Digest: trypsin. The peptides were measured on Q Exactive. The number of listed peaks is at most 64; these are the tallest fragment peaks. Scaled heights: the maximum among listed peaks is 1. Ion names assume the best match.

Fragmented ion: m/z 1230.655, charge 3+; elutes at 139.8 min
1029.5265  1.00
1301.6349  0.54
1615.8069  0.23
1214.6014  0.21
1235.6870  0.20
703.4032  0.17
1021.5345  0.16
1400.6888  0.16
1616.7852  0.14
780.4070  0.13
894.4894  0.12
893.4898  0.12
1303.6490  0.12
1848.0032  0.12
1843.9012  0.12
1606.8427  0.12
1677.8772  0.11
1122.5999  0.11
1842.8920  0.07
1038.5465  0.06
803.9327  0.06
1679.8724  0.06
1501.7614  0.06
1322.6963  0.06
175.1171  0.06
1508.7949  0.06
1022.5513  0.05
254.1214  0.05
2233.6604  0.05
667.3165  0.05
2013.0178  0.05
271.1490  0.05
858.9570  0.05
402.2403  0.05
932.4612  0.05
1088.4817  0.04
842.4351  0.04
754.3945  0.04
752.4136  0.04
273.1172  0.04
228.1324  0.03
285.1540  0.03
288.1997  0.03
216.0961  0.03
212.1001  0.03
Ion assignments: 175.1171 (y1 +R); 288.1997 (y2 +L); 402.2403 (y3 +N); 703.4032 (y6 +STI); 932.4612 (y9 +GGD); 1029.5265 (y10 +P); 1214.6014 (y12 +GQ); 1301.6349 (y13 +S); 1400.6888 (y14 +V); 1501.7614 (y15 +T); 1615.8069 (y16 +N); 1842.8920 (y18 +NI); 2013.0178 (y20 +GL); 271.1490 (b2 +NR); 667.3165 (b6); 780.4070 (b7 +I); 893.4898 (b8 +L); 1021.5345 (b9 +Q); 1122.5999 (b10 +T); 1235.6870 (b11 +L); 1322.6963 (b12 +S); 754.3945 (b14++ +GQ); 1606.8427 (b15 +V); 803.9327 (b15++); 1677.8772 (b16 +A); 1848.0032 (b18 +GL); 254.1214 (b2-NH3); 858.9570 (b17-H2O++); 752.4136 (a7); 212.1001 (internal PN); 216.0961 (internal NT); 228.1324 (internal NI); 273.1172 (internal SGQ); 285.1540 (internal GQV); 894.4894 (b8 isotope); 1843.9012 (y18 isotope)
Matches:
* NRPNANILQTLSGQVAGLNINTVSGQPGGDSTINLR [high]
Calculated mass: 3688.9245 Da; Explained intensity: 88%; Bond coverage: 23 of 35; Neutral mass: 3688.943 Da